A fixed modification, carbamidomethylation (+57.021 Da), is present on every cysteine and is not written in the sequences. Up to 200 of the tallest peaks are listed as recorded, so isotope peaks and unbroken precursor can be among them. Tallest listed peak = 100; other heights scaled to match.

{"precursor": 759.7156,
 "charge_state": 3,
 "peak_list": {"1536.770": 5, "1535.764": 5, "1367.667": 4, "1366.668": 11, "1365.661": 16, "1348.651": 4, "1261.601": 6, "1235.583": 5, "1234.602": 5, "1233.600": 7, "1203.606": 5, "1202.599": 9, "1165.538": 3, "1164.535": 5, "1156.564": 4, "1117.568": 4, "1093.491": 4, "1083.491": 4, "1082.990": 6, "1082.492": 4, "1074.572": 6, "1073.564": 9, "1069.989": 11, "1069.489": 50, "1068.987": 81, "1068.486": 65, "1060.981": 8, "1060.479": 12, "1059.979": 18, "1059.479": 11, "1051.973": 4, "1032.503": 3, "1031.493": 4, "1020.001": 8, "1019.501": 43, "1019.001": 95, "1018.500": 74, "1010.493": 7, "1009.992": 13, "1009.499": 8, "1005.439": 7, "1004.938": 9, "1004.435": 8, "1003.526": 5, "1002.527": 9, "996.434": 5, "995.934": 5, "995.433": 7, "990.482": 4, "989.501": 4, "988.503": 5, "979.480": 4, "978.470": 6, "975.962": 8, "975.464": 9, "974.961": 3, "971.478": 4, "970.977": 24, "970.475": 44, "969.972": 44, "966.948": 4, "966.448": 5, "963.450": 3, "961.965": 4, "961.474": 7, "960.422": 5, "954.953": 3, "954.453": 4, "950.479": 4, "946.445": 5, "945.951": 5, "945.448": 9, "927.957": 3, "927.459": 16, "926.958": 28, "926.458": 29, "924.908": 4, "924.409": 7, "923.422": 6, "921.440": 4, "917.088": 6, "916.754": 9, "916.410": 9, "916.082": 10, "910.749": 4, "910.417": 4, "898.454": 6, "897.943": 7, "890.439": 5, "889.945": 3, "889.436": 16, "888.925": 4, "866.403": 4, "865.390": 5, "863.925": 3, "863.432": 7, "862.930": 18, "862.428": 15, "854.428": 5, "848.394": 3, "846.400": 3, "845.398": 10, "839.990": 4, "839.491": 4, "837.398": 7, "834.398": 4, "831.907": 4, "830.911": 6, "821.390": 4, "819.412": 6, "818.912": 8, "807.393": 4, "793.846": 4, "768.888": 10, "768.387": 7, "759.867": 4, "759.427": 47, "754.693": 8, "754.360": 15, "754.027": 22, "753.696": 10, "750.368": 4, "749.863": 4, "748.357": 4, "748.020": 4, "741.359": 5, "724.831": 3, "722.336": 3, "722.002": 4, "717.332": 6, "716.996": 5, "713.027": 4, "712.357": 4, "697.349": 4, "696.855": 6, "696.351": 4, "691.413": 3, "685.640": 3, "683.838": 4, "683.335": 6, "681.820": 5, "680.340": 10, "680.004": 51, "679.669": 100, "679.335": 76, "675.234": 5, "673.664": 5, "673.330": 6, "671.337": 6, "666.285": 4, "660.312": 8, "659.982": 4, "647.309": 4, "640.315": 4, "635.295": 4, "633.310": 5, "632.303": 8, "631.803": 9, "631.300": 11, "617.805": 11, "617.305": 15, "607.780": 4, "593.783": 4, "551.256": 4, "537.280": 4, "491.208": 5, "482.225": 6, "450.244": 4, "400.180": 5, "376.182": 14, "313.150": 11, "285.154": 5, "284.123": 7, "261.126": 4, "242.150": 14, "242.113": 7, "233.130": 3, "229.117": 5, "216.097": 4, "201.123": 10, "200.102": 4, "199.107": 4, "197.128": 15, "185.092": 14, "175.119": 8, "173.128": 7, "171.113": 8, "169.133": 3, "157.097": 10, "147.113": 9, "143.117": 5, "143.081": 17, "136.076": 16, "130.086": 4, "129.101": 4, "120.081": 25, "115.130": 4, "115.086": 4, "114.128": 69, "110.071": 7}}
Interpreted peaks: 147.113 y1 +K, 376.182 y3 +ND, 491.208 y4 +D, 647.309 y5 +R, 889.436 y7 +EL, 1002.527 y8 +L, 1073.564 y9 +A, 537.280 y9 2+, 1202.599 y10 +E, 1365.661 y11 +Y, 683.335 y11 2+, 1535.764 y13 +GI, 768.387 y13 2+, 818.912 y14 2+ +T, 862.428 y15 2+ +S, 897.943 y16 2+ +A, 926.458 y17 2+ +G, 969.972 y18 2+ +S, 1018.500 y19 2+ +P, 679.335 y19 3+, 712.357 y20 3+ +V, 143.081 b2 +AA, 242.150 b3 +V, 129.101 y1-H2O, 130.086 y1-NH3, 1009.499 y19-H2O 2+, 1009.992 y19-NH3 2+, 115.086 a2, 216.097 SGA internal, 242.113 PSG internal, 313.150 PSGA internal, 400.180 PSGAS internal, 136.076 Y immonium, 679.669 y19 3+ 13C, 680.004 y19 3+ 13C2, 680.340 y19 3+ 13C3, 683.838 y11 2+ 13C, 768.888 y13 2+ 13C, 819.412 y14 2+ 13C, 862.930 y15 2+ 13C, 863.432 y15 2+ 13C2, 890.439 y7 13C, 926.958 y17 2+ 13C, 927.459 y17 2+ 13C2, 927.957 y17 2+ 13C3, 970.475 y18 2+ 13C, 970.977 y18 2+ 13C2, 971.478 y18 2+ 13C3, 1003.526 y8 13C, 1010.493 y19-NH3 2+ 13C, 1019.001 y19 2+ 13C, 1019.501 y19 2+ 13C2, 1020.001 y19 2+ 13C3, 1074.572 y9 13C, 1203.606 y10 13C, 1366.668 y11 13C, 1367.667 y11 13C2, 1536.770 y13 13C
Candidate: AAVPSGASTGIYEALELRDNDK, high, 99%
PTMs: none; Molecular formula: C97H157N27O36; Mass error: -1.5 ppm; Intensity explained: 47%; Cleavages seen: 17 of 21; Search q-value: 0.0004; Protein match: Alpha-enolase (ENO1, P06733); Position in protein: 33-54; Species: Homo sapiens; Measured neutral mass: 2276.125 Da; Residues the ladder does not order: G10-I11, E16-L17, N20-D21

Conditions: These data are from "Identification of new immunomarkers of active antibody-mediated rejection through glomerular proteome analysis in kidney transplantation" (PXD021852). The sample comes from Homo sapiens. Conditions of this sample: material: laser-microdissected glomeruli from FFPE kidney allograft biopsy. Enzymatic digestion was performed using trypsin. Data acquired on Orbitrap Fusion Lumos.